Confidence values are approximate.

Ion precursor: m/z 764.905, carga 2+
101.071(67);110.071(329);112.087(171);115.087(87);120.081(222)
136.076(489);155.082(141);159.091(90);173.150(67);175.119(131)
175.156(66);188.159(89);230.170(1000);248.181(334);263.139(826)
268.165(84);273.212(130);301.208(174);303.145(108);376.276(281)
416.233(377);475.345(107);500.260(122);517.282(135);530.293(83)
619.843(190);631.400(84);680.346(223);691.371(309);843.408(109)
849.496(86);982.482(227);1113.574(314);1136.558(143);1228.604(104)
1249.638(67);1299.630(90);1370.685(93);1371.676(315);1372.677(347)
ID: [TMT6plex]-ADTYYRPGLPF
Certainty: 99%
Modifications: a TMT 6/10/11-plex tag on the N-terminus
Calculated monoisotopic mass: 1527.7925 Da
Matched intensity: 61%
Bond coverage: 7 of 10
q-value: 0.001
Observed mass: 1527.795 Da
Interpreted peaks:
263.139 y2
530.293 y5
1113.574 y9
1228.604 y10
301.208 b1
416.233 b2
517.282 b3
680.346 b4
843.408 b5
500.260 b6++
982.482 b6-NH3
1136.558 b8-NH3
1249.638 b9-NH3
273.212 a1
155.082 int. PG
268.165 int. PGL
112.087 immonium R-NH3
120.081 immonium F
136.076 immonium Y
230.170 tag ion

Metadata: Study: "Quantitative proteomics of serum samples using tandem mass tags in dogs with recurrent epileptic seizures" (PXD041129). Species sampled: Canis lupus. Sample conditions: material: serum. Proteins were cut into peptides with trypsin. Spectra were acquired on Q Exactive.